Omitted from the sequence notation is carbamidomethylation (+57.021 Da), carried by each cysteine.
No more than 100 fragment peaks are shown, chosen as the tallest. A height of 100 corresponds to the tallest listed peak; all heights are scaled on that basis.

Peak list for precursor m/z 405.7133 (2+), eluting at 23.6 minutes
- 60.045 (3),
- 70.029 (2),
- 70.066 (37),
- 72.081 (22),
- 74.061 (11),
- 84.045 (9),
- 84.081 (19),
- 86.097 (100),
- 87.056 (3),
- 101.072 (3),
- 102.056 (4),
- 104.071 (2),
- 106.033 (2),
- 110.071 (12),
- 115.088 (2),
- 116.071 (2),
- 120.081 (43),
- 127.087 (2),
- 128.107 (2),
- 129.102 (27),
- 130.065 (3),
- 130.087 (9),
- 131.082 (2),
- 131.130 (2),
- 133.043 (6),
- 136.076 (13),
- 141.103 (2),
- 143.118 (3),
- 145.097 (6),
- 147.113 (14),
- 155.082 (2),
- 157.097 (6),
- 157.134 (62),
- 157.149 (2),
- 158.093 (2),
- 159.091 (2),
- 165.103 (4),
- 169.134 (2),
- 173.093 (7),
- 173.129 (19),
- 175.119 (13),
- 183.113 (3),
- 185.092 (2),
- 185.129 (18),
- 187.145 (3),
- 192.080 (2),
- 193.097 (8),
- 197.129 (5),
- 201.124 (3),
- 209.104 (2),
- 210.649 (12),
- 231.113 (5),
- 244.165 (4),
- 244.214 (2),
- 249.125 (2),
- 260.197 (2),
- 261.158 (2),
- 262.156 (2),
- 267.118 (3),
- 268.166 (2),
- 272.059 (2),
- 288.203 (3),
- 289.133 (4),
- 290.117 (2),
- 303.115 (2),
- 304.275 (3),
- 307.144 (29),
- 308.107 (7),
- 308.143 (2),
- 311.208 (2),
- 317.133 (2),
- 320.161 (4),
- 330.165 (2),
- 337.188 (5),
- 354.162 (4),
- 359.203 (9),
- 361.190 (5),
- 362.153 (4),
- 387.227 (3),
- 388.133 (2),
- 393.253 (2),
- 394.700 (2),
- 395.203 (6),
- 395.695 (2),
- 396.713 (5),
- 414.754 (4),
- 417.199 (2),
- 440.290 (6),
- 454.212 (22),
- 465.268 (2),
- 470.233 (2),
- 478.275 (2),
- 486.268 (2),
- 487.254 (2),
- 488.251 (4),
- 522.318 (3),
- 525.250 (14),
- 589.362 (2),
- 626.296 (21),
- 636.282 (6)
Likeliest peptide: ALTAFCK (near certain, 99%)
Theoretical neutral mass: 809.4106 Da; Precursor error: +1.8 ppm; Protein match: Putative anonymous antigen-1 (TGGT1_312630, S7W1P0); Location: 1773-1779; Order taken from the database: A1-L2
Matched peaks: 147.113: y1, 307.144: y2, 454.212: y3, 525.250: y4, 626.296: y5, 185.129: b2, 129.102: y1-H2O, 130.087: y1-NH3, 289.133: y2-H2O, 290.117: y2-NH3, 361.190: y6-H2O(2+), 268.166: b3-H2O, 486.268: b5-H2O, 157.134: a2, 145.097: internal TA-CO, 155.082: internal TA-H2O, 173.093: internal TA, 308.107: internal FC, 320.161: internal TAF, 74.061: Imm-T, 84.081: Imm-K-NH3, 86.097: Imm-L/I, 120.081: Imm-F, 133.043: Imm-C(cam)

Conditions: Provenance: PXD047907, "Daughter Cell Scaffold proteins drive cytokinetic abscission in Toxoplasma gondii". Sample species: Toxoplasma gondii GT1. The protease used was trypsin. Instrument used: Q Exactive.